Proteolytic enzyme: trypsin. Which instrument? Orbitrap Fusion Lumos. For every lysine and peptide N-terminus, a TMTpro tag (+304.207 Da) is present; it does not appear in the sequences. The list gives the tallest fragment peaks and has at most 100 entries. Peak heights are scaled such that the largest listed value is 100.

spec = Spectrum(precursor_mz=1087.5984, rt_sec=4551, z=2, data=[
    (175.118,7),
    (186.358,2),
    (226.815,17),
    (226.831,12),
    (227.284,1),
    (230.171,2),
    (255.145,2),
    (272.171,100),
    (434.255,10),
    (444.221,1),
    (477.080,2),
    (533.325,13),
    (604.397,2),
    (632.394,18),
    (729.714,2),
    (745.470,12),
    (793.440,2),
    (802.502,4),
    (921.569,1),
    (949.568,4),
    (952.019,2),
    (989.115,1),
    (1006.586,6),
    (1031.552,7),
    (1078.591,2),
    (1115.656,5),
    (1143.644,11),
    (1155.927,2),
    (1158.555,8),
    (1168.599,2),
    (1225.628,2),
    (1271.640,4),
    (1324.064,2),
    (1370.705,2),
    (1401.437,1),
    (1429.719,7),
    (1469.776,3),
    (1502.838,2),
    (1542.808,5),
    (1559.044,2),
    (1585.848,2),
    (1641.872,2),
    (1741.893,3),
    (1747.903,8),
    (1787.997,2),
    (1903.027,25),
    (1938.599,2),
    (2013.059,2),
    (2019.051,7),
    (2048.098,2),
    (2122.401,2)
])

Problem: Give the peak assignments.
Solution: 175.118: y1; 272.171: y2; 1031.552: y9; 1168.599: y10; 1225.628: y11; 1429.719: y13; 1542.808: y14; 1641.872: y15; 434.255: b1; 533.325: b2; 632.394: b3; 745.470: b4; 802.502: b5; 949.568: b6; 1006.586: b7; 1143.644: b8; 1502.838: b11; 1787.997: b14; 1903.027: b15; 952.019: b15^2+; 255.145: y2-NH3; 1585.848: b12-H2O; 793.440: b12-H2O^2+; 604.397: a3; 921.569: a6; 1115.656: a8; 1078.591: parent-H2O^2+

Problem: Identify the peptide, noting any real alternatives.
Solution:
* EVVIGFGHPVYTIADPR (0.99)

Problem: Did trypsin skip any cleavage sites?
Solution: It has none.

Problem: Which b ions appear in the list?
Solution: b1, b2, b3, b4, b5, b6, b7, b8, b11, b14 and b15.